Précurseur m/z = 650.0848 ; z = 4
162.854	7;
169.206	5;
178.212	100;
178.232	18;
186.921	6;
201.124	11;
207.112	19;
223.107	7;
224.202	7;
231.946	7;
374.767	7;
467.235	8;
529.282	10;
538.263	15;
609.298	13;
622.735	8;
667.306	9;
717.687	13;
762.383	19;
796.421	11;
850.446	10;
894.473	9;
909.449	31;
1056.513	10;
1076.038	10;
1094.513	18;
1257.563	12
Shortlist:
- FSLVPHNYGLVLYENK(gg)AAYER	fairly confident
Elemental formula: C120H177N31O34; Bonds covered: 5 of 20; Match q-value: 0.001; Source protein: Protein Niban 2 (NIBAN2, Q96TA1); Species: Homo sapiens
Fragment annotation: 207.112 a2; 538.263 y4; 609.298 y5; 717.687 y17+++; 1076.038 y17++; 1094.513 y8; 1257.563 y9

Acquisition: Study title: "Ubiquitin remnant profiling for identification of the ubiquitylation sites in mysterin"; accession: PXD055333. Sample species: Homo sapiens. The peptides come from proteins digested with trypsin. Instrument = Orbitrap Fusion Lumos; fragmentation = HCD.